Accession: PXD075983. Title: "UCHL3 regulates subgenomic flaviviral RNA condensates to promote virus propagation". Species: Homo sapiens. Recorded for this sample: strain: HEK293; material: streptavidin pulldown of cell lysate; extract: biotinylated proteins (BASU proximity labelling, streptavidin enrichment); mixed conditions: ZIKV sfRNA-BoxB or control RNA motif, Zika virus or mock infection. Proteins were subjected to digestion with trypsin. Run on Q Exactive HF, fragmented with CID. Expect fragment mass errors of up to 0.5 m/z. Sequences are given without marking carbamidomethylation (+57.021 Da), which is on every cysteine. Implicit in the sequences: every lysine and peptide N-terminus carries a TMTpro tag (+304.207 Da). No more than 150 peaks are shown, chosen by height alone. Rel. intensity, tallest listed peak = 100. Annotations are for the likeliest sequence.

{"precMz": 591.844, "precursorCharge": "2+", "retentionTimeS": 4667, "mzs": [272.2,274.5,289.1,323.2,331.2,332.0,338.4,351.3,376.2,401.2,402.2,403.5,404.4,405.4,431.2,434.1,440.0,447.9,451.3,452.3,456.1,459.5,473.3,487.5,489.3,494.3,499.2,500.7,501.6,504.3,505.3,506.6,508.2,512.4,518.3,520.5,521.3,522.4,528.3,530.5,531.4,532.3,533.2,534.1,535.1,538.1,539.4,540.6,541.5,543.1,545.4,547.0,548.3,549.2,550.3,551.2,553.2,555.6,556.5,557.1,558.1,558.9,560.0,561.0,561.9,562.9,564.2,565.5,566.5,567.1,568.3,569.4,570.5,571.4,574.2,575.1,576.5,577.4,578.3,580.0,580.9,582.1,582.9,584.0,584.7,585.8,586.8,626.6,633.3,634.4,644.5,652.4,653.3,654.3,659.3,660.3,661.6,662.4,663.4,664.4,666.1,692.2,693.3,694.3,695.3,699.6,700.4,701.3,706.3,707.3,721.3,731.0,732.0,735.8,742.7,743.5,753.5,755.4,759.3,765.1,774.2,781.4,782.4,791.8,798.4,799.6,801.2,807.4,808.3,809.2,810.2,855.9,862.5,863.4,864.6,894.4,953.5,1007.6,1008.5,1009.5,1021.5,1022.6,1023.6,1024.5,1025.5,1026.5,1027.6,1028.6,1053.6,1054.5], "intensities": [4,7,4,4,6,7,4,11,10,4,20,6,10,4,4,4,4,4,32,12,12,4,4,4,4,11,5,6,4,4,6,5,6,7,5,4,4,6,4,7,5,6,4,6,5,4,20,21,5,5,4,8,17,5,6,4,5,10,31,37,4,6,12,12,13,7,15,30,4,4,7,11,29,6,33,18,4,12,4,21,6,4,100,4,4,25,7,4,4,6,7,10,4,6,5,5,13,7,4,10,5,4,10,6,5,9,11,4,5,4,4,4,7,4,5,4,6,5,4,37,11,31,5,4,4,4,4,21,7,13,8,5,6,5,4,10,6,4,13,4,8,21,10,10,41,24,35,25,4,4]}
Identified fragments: {"289.1": "y2", "376.2": "b1", "402.2": "y3", "404.4": "y6++", "539.4": "b2", "582.9": "p-H2O++", "634.4": "b3-H2O", "652.4": "b3", "653.3": "b3 13C", "781.4": "b4", "782.4": "b4 13C", "807.4": "y6", "808.3": "y6 13C", "894.4": "b5", "1008.5": "b6", "1009.5": "b6 13C"}
Best hit: AYIEINR
ID confidence: 0.98
Mods: only the fixed ones
Molecular formula: C47[13C]7H88N12[15N]2O15
Calculated monoisotopic mass: 1181.6729 Da
Share of listed intensity explained: 19%
Protein match: Zinc finger protein 638 (ZNF638, Q14966)
Residues: 944-950
Organism: Homo sapiens
Measured neutral mass: 1181.673 Da